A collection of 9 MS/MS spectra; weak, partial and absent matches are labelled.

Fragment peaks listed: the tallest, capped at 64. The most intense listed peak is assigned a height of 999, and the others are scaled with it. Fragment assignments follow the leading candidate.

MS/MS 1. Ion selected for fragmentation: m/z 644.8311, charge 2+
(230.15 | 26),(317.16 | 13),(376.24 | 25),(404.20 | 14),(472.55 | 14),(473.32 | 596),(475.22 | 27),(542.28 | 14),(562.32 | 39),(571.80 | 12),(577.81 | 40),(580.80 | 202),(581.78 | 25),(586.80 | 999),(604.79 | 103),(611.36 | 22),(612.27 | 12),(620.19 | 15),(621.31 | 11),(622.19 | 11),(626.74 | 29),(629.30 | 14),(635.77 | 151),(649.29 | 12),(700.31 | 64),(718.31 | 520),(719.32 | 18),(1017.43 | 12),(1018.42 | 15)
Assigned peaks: b1 317.16; b2 404.20; y2 473.32; b3 475.22; y3-H3PO4 542.28; b4 562.32; y4-H3PO4 629.30; parent-H2O^2 635.77; b5 649.29; b6-H3PO4 718.31; b6-H3PO4 iso1 719.32
Likeliest peptide: (+229.16)-SSASSS(+79.97)PK(+229.16)
Est. probability: 99%
Modifications: a TMT 6/10/11-plex tag on the N-terminus, phosphorylation on S6 and a TMT 6/10/11-plex tag on K8 | Share of listed intensity explained: 46% | Cleavages seen: 6 of 7

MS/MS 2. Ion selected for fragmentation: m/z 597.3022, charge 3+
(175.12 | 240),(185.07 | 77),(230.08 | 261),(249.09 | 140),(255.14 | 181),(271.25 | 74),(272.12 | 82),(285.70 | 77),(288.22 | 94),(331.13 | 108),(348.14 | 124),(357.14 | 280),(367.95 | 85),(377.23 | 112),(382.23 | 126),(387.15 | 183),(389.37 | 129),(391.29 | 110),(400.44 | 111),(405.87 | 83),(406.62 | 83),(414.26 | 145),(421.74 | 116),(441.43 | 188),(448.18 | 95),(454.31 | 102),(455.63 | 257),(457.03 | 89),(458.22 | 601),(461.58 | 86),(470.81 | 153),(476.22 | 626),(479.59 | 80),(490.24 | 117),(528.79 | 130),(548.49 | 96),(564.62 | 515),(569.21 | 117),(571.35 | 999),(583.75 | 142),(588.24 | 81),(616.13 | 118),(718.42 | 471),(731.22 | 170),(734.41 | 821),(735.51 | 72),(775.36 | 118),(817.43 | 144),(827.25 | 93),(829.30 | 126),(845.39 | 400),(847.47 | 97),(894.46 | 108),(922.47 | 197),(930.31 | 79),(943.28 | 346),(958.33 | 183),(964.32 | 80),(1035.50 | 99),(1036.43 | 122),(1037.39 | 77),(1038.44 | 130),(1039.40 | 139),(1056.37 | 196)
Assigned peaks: y1 175.12; y2-NH3 271.25; y2 288.22; b1 331.13; y6^2 367.95; y3 387.15; y4 458.22; b7-H3PO4^2 479.59; b7^2 528.79; parent-H3PO4^3 564.62; y5 571.35; b5-H3PO4 731.22; y6 734.41; y6 iso1 735.51; b5 829.30; b6-H3PO4 845.39; y7 847.47; b6 943.28; b7 1056.37
Likeliest peptide: (+229.16)-TS(+79.97)SEDNLYLAVLR
Est. probability: 50%
Competing matches: (+229.16)-TSS(+79.97)EDNLYLAVLR [45%]

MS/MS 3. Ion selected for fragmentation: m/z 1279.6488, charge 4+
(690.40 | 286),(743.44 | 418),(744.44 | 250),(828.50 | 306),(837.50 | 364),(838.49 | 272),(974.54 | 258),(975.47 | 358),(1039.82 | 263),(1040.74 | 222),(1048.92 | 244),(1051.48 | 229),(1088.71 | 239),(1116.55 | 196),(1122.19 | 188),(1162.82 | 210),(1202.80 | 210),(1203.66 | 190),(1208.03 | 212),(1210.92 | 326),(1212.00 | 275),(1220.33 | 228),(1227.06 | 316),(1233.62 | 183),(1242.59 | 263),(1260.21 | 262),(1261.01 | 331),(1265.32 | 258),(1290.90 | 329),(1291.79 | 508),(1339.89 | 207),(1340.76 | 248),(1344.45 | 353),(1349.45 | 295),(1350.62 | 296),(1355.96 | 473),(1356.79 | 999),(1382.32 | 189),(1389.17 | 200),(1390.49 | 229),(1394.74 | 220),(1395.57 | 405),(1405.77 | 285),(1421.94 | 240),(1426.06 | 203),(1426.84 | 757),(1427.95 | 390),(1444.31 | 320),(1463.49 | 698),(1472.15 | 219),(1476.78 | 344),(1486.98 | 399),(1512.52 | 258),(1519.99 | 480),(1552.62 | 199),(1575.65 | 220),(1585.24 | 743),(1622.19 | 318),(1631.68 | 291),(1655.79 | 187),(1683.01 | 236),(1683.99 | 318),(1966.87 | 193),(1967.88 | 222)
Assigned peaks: none
Likeliest peptide: unknown

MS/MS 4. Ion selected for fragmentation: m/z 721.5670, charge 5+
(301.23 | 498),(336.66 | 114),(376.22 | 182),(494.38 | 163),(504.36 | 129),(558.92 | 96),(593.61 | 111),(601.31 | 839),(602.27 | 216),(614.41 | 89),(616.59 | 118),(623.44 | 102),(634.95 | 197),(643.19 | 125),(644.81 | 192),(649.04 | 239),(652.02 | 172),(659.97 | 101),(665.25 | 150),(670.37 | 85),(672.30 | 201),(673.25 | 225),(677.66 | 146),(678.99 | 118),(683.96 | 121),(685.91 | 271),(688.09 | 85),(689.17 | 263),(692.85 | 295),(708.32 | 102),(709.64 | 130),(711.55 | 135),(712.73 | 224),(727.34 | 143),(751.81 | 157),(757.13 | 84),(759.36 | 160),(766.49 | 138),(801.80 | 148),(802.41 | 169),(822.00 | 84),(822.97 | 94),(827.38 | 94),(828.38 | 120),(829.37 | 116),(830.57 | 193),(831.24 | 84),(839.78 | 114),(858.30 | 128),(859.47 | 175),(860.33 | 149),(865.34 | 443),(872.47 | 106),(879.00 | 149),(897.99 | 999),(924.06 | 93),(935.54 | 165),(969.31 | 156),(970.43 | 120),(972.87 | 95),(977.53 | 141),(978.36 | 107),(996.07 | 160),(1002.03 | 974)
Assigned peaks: y3^2 301.23; y1 376.22; y2 504.36; y3 601.31; y3 iso1 602.27; y4 672.30; y12^2 830.57; b6-H3PO4 872.47; b12-H3PO4^2 924.06; b12^2 972.87
Likeliest peptide: (+229.16)-TVLS(+79.97)LFDEEEDK(+229.16)M(+15.99)EDQNIIQAPQK(+229.16)
Est. probability: 70%
Competing matches: (+229.16)-T(+79.97)VLSLFDEEEDK(+229.16)M(+15.99)EDQNIIQAPQK(+229.16) [25%]

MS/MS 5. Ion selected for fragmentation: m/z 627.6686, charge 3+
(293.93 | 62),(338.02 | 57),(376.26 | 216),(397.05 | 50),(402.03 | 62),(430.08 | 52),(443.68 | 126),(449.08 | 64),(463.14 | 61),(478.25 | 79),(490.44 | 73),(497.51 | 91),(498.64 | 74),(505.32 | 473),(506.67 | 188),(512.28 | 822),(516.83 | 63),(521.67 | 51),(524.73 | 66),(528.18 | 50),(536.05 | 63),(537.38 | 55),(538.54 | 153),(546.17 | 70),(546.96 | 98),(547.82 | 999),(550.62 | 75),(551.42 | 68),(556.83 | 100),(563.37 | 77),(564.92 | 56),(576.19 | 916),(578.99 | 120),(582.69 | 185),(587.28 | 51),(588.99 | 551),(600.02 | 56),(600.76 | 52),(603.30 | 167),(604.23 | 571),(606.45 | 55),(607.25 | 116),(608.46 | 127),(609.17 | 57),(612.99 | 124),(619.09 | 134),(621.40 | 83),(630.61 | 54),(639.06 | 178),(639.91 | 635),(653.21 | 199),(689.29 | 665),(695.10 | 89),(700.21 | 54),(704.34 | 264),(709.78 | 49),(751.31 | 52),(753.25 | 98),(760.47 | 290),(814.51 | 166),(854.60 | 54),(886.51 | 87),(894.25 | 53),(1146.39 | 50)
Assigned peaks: y1 376.26; b6-H3PO4^2 443.68; y2 505.32; y7^2 506.67; b7-H3PO4^2 512.28; b8-H3PO4^2 547.82; y3 576.19; b9-H3PO4^2 604.23; b10-H3PO4^2 639.91; y4 or b10^2 689.29; b11-H3PO4^2 or y11-H3PO4^2 704.34; b11^2 or y11^2 753.25; y5 760.47; b6-H3PO4 886.51
Likeliest peptide: (+229.16)-FT(+79.97)LPTDHALAEK(+229.16)
Est. probability: 60%
Competing matches: (+229.16)-FTLPT(+79.97)DHALAEK(+229.16) [40%]

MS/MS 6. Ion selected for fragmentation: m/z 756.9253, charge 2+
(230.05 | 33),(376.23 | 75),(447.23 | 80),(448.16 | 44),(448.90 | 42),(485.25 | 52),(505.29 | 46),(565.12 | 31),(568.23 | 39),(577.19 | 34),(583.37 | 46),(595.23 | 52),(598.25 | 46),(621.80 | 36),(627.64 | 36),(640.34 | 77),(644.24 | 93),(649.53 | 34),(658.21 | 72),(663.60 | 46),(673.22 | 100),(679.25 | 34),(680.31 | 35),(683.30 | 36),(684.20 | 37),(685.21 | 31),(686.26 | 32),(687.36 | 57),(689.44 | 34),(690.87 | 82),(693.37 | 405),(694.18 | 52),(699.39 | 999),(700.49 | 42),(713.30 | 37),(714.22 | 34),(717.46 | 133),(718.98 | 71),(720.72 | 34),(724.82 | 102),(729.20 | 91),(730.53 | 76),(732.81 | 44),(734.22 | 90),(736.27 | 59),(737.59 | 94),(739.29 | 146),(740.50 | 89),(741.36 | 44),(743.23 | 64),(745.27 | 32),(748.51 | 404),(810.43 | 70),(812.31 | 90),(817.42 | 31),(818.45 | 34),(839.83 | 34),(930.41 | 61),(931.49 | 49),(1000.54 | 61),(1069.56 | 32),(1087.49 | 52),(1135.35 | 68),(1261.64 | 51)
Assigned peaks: none
Likeliest peptide: none found

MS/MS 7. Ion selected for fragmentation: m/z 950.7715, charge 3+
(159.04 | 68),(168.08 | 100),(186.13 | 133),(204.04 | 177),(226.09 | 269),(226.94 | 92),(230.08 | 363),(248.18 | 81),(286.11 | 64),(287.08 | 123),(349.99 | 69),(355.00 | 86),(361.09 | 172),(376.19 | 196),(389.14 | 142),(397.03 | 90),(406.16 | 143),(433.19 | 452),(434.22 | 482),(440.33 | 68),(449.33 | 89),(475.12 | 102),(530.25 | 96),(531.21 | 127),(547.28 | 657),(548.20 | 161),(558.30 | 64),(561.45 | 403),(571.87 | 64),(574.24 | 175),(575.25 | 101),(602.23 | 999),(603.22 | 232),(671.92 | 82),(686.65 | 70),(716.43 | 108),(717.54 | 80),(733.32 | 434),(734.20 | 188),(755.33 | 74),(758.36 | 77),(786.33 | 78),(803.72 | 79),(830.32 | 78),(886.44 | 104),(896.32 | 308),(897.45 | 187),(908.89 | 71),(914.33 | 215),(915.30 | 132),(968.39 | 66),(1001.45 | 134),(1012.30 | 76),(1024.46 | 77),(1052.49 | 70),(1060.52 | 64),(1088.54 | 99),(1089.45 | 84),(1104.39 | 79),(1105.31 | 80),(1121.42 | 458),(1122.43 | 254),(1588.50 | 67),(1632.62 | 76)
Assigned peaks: immonium W 159.04; b1 287.08; y1 376.19; a2 406.16; y2 433.19; b2 434.22; y3-NH3 530.25; b3 531.21; y3 547.28; y3 iso1 548.20; y8^2 561.45; a4 574.24; b4 602.23; b4 iso1 603.22; y4 733.32; y4 iso1 734.20; a6 758.36; b6 786.33; a7 886.44; y5 896.32; y5 iso1 897.45; b7 or b15^2 914.33; b8 1001.45; y7 1024.46; a9 1060.52; b9 1088.54; b9 iso1 1089.45; y8-NH3 1104.39; y8 1121.42; y8 iso1 1122.43
Likeliest peptide: (+229.16)-GFPAPSQSSTS(+79.97)DEEPGAYWNGK(+229.16)
Est. probability: 55%
Competing matches: (+229.16)-GFPAPSQSST(+79.97)SDEEPGAYWNGK(+229.16) [25%]; (+229.16)-GFPAPSQSS(+79.97)TSDEEPGAYWNGK(+229.16) [15%]

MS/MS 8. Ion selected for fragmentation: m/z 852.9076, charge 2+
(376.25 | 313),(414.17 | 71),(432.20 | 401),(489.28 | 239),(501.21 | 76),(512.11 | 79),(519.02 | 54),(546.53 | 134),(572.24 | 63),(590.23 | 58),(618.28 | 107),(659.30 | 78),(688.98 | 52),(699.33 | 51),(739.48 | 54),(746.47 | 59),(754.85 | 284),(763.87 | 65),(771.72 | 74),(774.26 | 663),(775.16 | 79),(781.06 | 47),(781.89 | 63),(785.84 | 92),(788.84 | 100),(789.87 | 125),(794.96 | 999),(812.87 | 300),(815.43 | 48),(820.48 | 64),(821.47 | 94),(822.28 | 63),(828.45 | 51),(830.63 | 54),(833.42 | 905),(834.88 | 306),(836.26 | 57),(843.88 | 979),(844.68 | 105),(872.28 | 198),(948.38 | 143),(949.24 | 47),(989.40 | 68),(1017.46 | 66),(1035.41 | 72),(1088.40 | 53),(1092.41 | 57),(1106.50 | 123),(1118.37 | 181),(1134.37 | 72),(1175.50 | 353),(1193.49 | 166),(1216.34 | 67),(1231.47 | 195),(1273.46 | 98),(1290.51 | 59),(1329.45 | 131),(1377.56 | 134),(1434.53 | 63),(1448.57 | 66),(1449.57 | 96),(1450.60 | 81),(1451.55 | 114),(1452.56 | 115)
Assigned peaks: y1 376.25; b2-H3PO4 414.17; y2 489.28; b3-H3PO4 501.21; b2 512.11; b4-H3PO4 572.24; y3 618.28; b5-H3PO4 659.30; y4 746.47; b6-H3PO4 774.26; b6-H3PO4 iso1 775.16; y5-H2O 815.43; y5 833.42; parent-H2O^2 843.88; b6 872.28; y6 948.38; y6 iso1 949.24; b8-H3PO4 989.40; y7-H2O 1017.46; y7 1035.41; y8-H2O 1088.40; y8 1106.50; b9-H3PO4 1118.37; y9 1193.49; b9 1216.34; b10-H3PO4 1231.47; y10-H2O 1290.51; b10 1329.45
Likeliest peptide: (+229.16)-S(+79.97)DSASDSQEIK(+229.16)
Est. probability: 50%
Competing matches: (+229.16)-SDSAS(+79.97)DSQEIK(+229.16) [40%]; (+229.16)-SDS(+79.97)ASDSQEIK(+229.16) [10%]

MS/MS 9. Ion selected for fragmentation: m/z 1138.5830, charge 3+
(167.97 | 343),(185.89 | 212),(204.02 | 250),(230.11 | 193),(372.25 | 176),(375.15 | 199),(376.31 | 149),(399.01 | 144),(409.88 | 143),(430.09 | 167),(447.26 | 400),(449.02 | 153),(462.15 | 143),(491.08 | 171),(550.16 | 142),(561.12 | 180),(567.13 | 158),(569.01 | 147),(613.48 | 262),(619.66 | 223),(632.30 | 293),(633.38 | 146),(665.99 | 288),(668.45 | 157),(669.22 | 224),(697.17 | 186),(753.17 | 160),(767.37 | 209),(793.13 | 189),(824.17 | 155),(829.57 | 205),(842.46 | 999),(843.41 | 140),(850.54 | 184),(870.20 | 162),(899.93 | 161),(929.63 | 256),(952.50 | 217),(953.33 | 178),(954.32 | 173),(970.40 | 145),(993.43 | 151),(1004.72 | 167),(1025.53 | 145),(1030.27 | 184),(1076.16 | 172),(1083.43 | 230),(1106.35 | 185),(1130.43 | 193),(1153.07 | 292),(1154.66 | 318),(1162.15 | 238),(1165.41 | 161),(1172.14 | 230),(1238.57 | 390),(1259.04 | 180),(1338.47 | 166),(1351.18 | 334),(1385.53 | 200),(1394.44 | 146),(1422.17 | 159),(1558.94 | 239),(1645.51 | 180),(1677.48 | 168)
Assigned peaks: b2 372.25; y2 447.26; y10^2 613.48; y4 632.30; y4 iso1 633.38; b5 767.37; y6 842.46; y6 iso1 843.41; b14-H3PO4^2 850.54; b14^2 899.93; y7-H2O 952.50; y7 970.40; b7 993.43; b18^2 1130.43; y9 1154.66; b10-H3PO4 1238.57
Likeliest peptide: (+229.16)-AAS(+79.97)IDLLEDVFSNLDM(+15.99)EAALQPLGQAK(+229.16)
Est. probability: 99%
Modifications: a TMT 6/10/11-plex tag on the N-terminus, phosphorylation on S3, oxidation on M16 and a TMT 6/10/11-plex tag on K27 | Share of listed intensity explained: 32% | Cleavages seen: 10 of 26

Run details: Organism: Homo sapiens. The mass spectrometer was Orbitrap Fusion. Fragment tolerance: 0.5 m/z.